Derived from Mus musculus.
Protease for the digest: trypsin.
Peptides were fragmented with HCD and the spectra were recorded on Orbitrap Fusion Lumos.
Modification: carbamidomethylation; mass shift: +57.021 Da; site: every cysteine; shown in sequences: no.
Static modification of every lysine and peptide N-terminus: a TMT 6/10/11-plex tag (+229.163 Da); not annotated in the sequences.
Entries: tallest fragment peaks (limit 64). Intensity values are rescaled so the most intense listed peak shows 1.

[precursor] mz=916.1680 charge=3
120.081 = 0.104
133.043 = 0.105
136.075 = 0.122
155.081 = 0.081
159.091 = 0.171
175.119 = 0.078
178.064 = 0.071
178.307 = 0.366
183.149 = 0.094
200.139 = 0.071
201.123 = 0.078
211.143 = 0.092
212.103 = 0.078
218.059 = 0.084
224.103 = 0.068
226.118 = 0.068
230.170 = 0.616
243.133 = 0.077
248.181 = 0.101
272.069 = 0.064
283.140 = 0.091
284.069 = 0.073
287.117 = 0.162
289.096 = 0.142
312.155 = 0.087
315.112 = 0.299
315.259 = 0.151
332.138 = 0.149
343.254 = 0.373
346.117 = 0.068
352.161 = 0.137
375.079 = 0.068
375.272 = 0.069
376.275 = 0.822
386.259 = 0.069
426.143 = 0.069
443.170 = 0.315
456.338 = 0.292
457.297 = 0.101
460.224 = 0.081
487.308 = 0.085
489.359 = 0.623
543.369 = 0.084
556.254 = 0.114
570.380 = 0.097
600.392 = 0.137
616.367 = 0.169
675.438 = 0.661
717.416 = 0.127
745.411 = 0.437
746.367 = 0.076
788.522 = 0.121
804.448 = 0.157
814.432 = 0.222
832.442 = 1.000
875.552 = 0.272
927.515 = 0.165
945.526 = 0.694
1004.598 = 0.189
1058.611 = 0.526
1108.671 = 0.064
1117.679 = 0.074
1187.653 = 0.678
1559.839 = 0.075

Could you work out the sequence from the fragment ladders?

The uncharged mass of the precursor at m/z 916.1680 (3+) is 2745.482 Da.

y series, C-terminal end first, starting from the mass of water plus a proton (19.018):
y1 376.275: +357.257 = K(+229.16)
y2 489.359: +113.084 = L/I
y3 675.438: +186.079 = W
y4 788.522: +113.084 = L/I
y5 875.552: +87.030 = S
y6 1004.598: +129.046 = E
y7 1117.679: +113.081 = L/I
y? 1559.839: +442.160 = a gap that this step does not resolve
Interval from the last y ion to the full peptide (MH+): 1186.65 = a gap that this step does not resolve

The b ladder begins at 1.007 (a proton) and is read from the N-terminus:
b1 343.254: +342.247 = L/I with the terminal +229.16
b2 456.338: +113.084 = L/I
b3 616.367: +160.029 = C(+57.02)
b4 745.411: +129.044 = E
b5 832.442: +87.031 = S
b6 945.526: +113.084 = L/I
b7 1058.611: +113.085 = L/I
b8 1187.653: +129.042 = E

Partial sequence: LLCESLLE[442.160 Da]LESLWLK. L = Leu or Ile.

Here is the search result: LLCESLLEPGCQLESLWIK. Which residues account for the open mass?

- PGC[+57.0215]Q: calculated 442.163, observed 442.160
Whole peptide: calculated 2745.485 Da, measured 2745.482.

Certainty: 99%
Fragment assignments:
832.442  b5
376.275  y1
945.526  b6
1187.653  b8
675.438  y3
489.359  y2
230.170  cleaved tag
1058.611  b7
745.411  b4
343.254  b1
443.170  internal PGCQ
315.112  internal PGC
456.338  b2
875.552  y5
814.432  b5-H2O
1004.598  y6
159.091  imm. W
616.367  b3
927.515  b6-H2O
804.448  a5
315.259  a1
289.096  internal CQ
717.416  a4
788.522  y4
556.254  internal PGCQL
133.043  imm. C(cam)
218.059  internal GC
155.081  internal PG
201.123  internal SL
243.133  internal LE
1559.839  y11
1117.679  y7
346.117  internal GCQ